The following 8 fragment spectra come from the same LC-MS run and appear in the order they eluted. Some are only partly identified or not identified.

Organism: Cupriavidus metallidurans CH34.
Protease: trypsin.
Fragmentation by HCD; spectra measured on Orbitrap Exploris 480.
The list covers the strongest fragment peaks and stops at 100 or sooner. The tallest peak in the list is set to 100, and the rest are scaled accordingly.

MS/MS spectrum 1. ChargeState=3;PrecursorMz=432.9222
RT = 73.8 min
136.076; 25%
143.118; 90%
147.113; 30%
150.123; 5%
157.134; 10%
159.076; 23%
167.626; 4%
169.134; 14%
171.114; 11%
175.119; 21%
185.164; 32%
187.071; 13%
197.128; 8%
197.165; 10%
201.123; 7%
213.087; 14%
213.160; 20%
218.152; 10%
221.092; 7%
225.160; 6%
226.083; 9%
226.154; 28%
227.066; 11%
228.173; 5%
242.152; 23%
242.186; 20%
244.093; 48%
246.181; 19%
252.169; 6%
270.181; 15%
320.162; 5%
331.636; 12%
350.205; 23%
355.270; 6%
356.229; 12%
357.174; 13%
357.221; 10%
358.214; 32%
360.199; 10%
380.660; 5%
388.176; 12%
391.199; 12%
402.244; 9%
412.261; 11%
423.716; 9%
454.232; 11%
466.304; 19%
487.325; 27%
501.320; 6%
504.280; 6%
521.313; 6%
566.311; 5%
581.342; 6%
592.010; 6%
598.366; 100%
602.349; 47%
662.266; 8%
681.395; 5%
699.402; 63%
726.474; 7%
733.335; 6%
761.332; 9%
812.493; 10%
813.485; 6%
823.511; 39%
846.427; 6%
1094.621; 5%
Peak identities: 147.113 = y1, 226.083 = b2-H2O, 227.066 = b2-NH3, 244.093 = b2, 246.181 = y2, 350.205 = y6++, 355.270 = int(LKL), 356.229 = y3-H2O, 357.174 = b3, 454.232 = int(PN(deam)LQ), 487.325 = y4, 602.349 = y5, 699.402 = y6, 812.493 = y7
Top candidate: DQLKLPN(deam)LQVK
P(correct): 99%
Mass error: -0.1 ppm | Backbone bonds with an ion: 8 of 10 | Taxon: Cupriavidus metallidurans

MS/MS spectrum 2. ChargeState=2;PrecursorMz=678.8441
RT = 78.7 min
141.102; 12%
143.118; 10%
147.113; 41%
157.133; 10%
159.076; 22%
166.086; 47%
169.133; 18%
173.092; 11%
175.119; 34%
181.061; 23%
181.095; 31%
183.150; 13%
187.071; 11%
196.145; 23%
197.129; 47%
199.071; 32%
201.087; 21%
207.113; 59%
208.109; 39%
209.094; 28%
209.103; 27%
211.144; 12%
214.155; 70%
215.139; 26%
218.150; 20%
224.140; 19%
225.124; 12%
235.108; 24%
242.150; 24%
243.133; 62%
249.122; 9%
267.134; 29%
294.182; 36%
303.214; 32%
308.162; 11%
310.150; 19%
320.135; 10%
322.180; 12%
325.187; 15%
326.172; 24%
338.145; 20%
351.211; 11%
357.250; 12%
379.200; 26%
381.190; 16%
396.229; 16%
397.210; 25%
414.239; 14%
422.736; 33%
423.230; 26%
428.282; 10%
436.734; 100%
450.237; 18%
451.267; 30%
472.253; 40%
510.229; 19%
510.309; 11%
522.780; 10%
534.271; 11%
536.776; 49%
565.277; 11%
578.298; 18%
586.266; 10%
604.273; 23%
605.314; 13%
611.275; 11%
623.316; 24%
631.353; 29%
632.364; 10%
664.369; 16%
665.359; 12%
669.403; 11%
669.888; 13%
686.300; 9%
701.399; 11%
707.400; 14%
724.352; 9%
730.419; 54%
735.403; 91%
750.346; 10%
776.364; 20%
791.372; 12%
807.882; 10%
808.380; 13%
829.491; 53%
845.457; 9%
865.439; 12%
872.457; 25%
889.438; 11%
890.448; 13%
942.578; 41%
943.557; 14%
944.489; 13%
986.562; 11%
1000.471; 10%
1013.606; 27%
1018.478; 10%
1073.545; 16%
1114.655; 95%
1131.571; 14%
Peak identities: 166.086 = y1, 208.109 = b2-H2O, 209.094 = b2-NH3, 249.122 = y2-H2O, 267.134 = y2, 310.150 = int(TAH), 320.135 = int(HAE-H2O), 322.180 = b3-NH3, 338.145 = int(HAE), 381.190 = int(TAHA), 436.734 = b8-H2O++, 450.237 = b4-H2O, 472.253 = b9-H2O++, 536.776 = b10-H2O++, 586.266 = y5-H2O, 604.273 = y5, 664.369 = b6-H2O, 665.359 = b6-NH3, 735.403 = b7-H2O, 776.364 = y7, 872.457 = b8-H2O, 889.438 = y8, 944.489 = b9-NH3, 1000.471 = y9-H2O, 1018.478 = y9, 1073.545 = b10-NH3, 1131.571 = y10
Top candidate: QPLELTAHAETF
P(correct): 99%
Mass error: +1.1 ppm | Backbone bonds with an ion: 7 of 11 | Taxon: Cupriavidus metallidurans

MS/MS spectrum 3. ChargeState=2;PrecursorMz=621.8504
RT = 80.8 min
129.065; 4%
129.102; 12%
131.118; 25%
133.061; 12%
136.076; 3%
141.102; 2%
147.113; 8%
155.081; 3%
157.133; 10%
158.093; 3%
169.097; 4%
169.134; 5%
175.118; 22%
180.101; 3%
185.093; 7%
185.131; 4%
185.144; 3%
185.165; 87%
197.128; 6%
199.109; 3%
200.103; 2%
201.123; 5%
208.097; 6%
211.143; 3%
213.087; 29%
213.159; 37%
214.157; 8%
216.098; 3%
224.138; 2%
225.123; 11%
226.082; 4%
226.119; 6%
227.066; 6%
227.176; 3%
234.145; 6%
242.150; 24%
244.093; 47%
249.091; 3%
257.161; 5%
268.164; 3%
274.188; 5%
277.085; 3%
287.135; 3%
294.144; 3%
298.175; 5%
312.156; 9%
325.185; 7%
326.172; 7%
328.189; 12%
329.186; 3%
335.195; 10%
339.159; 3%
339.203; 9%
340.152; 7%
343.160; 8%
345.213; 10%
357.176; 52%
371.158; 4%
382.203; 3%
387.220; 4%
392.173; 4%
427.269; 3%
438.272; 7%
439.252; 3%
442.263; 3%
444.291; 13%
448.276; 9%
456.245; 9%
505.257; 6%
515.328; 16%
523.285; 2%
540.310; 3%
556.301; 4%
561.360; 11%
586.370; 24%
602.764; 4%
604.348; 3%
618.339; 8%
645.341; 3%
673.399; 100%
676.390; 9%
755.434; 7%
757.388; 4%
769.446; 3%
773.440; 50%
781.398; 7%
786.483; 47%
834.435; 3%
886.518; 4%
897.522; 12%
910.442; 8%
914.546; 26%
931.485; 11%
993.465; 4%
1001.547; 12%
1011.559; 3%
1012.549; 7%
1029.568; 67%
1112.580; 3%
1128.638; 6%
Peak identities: 129.102 = y1-H2O, 147.113 = y1, 214.157 = a2, 224.138 = b2-H2O, 225.123 = b2-NH3, 234.145 = y2, 242.150 = b2, 326.172 = int(DLP), 329.186 = a3, 335.195 = y3, 340.152 = b3-NH3, 357.176 = b3, 387.220 = y7++, 439.252 = int(LPN(deam)L), 448.276 = y4, 556.301 = y10-H2O++, 561.360 = y5, 676.390 = y6, 755.434 = y7-H2O, 773.440 = y7, 886.518 = y8, 1001.547 = y9, 1112.580 = y10-NH3
Top candidate: LQDLPN(deam)LLTSK
P(correct): 99%
Mass error: -0.4 ppm | Backbone bonds with an ion: 9 of 10 | Taxon: Cupriavidus metallidurans

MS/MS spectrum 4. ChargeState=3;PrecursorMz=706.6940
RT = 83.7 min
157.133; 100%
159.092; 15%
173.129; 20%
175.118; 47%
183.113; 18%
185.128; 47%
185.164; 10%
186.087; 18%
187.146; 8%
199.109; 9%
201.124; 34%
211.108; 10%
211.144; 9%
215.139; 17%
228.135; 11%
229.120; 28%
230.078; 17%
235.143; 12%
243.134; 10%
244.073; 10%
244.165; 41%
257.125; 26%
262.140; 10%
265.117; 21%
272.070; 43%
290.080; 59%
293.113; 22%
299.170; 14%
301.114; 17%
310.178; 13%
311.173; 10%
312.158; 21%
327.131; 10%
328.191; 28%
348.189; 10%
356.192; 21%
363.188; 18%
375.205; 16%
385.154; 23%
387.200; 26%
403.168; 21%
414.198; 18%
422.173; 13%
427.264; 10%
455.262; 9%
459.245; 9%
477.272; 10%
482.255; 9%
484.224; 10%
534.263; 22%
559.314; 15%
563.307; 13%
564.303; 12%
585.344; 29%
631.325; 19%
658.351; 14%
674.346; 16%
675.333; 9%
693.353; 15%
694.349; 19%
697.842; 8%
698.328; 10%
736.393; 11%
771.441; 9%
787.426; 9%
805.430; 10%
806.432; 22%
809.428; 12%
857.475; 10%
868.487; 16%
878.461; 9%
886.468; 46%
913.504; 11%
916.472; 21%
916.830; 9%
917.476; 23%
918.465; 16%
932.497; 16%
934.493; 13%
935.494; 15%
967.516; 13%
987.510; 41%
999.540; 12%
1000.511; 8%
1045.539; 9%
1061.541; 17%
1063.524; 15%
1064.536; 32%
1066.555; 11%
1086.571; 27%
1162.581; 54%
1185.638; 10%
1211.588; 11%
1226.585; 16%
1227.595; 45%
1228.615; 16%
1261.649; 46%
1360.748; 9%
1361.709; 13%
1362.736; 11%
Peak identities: 175.118 = y1, 186.087 = int(GAG), 228.135 = int(VGA), 257.125 = int(GAGA), 272.070 = b2-H2O, 290.080 = b2, 299.170 = int(AGAV), 385.154 = b3-H2O, 387.200 = y3, 403.168 = b3, 484.224 = b4-H2O, 534.263 = y4, 631.325 = y10++, 736.393 = y13-NH3++, 932.497 = y7, 1061.541 = y8, 1162.581 = y9, 1261.649 = y10, 1360.748 = y11
Top candidate: EC(cam)LVGAGAVVTENK(cam)VFPDR
P(correct): 70%

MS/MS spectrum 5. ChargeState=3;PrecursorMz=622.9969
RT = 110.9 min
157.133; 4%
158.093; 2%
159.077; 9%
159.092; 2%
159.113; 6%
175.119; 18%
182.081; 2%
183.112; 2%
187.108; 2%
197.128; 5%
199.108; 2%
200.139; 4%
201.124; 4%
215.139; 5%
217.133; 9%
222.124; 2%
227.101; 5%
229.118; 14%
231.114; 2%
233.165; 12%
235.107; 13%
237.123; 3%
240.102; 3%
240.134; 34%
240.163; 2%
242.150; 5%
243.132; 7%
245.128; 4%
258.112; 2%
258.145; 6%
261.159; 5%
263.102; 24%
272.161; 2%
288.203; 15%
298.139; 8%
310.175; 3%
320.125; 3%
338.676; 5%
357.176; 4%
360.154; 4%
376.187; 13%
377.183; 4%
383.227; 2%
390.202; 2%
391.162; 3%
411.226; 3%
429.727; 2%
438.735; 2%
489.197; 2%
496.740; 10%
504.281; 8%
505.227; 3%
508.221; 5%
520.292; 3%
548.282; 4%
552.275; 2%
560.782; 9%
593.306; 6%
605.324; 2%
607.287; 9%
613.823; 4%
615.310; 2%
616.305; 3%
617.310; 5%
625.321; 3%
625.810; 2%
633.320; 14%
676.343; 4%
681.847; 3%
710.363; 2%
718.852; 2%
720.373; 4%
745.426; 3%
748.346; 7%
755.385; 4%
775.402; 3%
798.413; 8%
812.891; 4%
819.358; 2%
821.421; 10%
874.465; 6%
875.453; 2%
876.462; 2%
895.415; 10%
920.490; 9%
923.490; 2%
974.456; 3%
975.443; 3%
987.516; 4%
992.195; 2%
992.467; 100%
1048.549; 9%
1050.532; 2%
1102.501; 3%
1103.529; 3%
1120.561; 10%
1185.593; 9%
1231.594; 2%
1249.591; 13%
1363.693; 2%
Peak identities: 158.093 = y1-NH3, 159.077 = b2, 175.119 = y1, 272.161 = b3, 360.154 = y3-NH3, 377.183 = y3, 508.221 = y4, 593.306 = y10++, 607.287 = y5, 720.373 = y6, 798.413 = y14++, 821.421 = y7, 874.465 = y16-H2O++, 920.490 = y8, 1048.549 = y9, 1185.593 = y10
Top candidate: TGLPEALHQVTIVMSDR
P(correct): 99%
Mass error: +1.0 ppm | Backbone bonds with an ion: 11 of 16 | Taxon: Cupriavidus metallidurans

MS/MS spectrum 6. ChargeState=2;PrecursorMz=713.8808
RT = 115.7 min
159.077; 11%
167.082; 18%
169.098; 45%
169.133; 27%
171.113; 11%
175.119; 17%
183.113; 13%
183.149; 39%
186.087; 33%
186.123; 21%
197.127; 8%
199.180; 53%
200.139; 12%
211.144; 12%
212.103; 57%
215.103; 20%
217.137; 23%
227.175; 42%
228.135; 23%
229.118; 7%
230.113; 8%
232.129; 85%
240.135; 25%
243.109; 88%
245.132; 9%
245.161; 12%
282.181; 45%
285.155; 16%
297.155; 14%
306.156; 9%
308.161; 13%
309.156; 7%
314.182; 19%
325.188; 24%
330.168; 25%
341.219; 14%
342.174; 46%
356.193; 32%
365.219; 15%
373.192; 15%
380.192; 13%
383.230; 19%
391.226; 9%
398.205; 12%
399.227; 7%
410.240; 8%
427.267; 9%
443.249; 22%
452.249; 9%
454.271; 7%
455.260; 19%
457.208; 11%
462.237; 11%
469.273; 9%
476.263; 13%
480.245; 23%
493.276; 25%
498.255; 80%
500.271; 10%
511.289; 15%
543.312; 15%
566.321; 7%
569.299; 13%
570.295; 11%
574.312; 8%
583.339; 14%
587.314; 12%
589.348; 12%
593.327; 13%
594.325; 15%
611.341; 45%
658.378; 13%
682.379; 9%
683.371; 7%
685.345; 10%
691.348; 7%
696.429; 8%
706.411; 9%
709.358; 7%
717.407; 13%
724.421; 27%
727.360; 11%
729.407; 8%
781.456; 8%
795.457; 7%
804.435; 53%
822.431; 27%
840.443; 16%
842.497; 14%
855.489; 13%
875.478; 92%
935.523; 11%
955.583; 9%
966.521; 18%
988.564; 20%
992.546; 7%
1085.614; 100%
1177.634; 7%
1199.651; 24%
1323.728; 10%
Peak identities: 159.077 = b2, 212.103 = b3-H2O, 215.103 = y2-NH3, 230.113 = b3, 232.129 = y2, 309.156 = b4-H2O, 342.174 = y3-H2O, 380.192 = b5-H2O, 398.205 = b5, 457.208 = y5-NH3, 493.276 = b6-H2O, 511.289 = b6, 587.314 = y6, 594.325 = b7-H2O, 683.371 = y7-NH3, 709.358 = b8-H2O, 727.360 = b8, 822.431 = b9-H2O, 840.443 = b9, 935.523 = b10-H2O, 992.546 = b11-H2O
Top candidate: GTAPALTDILGGQVN
P(correct): 99%
Mass error: +0.5 ppm | Backbone bonds with an ion: 7 of 14 | Taxon: Cupriavidus metallidurans

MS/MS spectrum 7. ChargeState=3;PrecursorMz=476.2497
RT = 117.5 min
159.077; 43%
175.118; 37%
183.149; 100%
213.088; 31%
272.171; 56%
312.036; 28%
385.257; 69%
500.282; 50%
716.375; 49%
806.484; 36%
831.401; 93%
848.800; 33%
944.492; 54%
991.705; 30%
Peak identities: 159.077 = b2, 175.118 = y1, 272.171 = y2, 385.257 = y3, 500.282 = y4, 716.375 = y6, 831.401 = y7, 944.492 = y8
Top candidate: ASNPLLDFS(-h2o)DLPR
P(correct): 85%
Mass error: +1.4 ppm | Backbone bonds with an ion: 8 of 12 | Taxon: Cupriavidus metallidurans

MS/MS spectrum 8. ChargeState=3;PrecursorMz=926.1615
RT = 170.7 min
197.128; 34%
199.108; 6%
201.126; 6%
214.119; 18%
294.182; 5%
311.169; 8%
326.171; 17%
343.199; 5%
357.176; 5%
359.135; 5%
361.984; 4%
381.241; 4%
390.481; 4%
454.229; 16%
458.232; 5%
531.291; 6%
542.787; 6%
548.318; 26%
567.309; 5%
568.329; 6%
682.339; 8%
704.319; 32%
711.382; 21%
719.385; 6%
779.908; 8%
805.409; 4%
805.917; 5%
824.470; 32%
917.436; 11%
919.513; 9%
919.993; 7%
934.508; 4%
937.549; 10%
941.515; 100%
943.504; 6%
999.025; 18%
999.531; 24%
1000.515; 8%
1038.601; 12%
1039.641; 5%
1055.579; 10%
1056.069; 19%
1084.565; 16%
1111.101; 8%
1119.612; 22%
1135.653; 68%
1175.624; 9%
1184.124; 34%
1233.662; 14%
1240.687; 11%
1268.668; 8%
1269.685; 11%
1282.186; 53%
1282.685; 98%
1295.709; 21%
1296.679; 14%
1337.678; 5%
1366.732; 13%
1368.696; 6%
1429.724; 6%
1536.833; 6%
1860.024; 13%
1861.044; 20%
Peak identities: 197.128 = int(VP), 199.108 = int(PT), 214.119 = b2, 311.169 = b3, 326.171 = int(PVE), 357.176 = int(VEQ), 454.229 = int(PVEQ), 531.291 = y4-NH3, 548.318 = y4, 568.329 = y9++, 704.319 = int(PVEQLD(na)), 711.382 = y5, 824.470 = y6, 917.436 = b8, 937.549 = y7, 999.025 = y17++, 999.531 = y17++ iso1, 1038.601 = y8, 1055.579 = y18++, 1111.101 = y19-NH3++, 1119.612 = y19++, 1135.653 = y9, 1175.624 = y20-NH3++, 1184.124 = y20++, 1233.662 = y21++, 1282.186 = y22++, 1282.685 = y22++ iso1, 1366.732 = y11, 1536.833 = y13, 1860.024 = y16
Top candidate: NVPVEQLDPLLGIAC(cam)PTILYPYLR, carrying a sodium ion in place of a proton (+21.982 Da) at an undetermined site
P(correct): 90%
Taxon: Cupriavidus metallidurans